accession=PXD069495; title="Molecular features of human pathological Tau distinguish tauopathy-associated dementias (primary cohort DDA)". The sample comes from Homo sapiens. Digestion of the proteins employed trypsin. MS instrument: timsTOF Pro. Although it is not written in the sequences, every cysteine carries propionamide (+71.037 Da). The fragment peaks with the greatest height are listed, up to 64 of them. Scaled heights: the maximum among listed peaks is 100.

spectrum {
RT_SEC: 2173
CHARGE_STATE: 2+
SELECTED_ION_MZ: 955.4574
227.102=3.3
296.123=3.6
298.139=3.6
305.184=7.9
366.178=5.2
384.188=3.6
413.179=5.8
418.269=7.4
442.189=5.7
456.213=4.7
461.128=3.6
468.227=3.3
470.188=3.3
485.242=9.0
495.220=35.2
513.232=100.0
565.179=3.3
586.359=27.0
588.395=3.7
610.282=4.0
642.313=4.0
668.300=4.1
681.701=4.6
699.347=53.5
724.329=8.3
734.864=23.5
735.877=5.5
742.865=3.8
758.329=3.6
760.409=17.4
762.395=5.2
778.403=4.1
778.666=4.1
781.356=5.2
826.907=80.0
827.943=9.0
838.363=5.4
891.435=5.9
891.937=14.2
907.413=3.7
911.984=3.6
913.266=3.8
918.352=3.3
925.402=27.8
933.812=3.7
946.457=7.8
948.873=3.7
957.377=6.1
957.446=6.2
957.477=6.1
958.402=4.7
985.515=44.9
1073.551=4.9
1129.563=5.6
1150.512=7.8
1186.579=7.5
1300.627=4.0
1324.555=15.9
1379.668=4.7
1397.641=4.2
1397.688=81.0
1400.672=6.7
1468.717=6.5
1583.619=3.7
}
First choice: GAEPSAPGGGGSPGACPALGTK - secure
PTMs: only the fixed ones
Elemental formula: C79H128N24O29S
Theoretical neutral mass: 1908.9000 Da
Precursor mass error: +0.1 ppm
Intensity explained: 79%
Bonds covered: 13 of 21
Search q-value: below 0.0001
Protein match: Reticulon-3 (RTN3, O95197)
Measured neutral mass: 1908.900 Da
Cleavage: one end was not made by the enzyme
Order not shown by the fragments: G1-A2, P4-S5, P13-A15, P17-A18, G20-K22
Ion assignments:
y3: 305.18
y4: 418.27
y6: 586.36
y7: 760.41
y10: 985.52
y12: 1129.56
y13: 1186.58
y15: 1300.63
y16: 1397.69
y16²⁺: 699.35
y17: 1468.72
y17²⁺: 734.86
y19²⁺: 826.91
y20²⁺: 891.44
b5: 442.19
b6: 513.23
b7: 610.28
b9: 724.33
b10: 781.36
b11: 838.36
b12: 925.40
b15: 1150.51
b16: 1324.56
y15-NH3²⁺: 642.31
y16-H2O: 1379.67
b6-H2O: 495.22
prec-H2O²⁺: 946.46
int. EP: 227.10
int. AEP: 298.14
int. PGGGGS: 413.18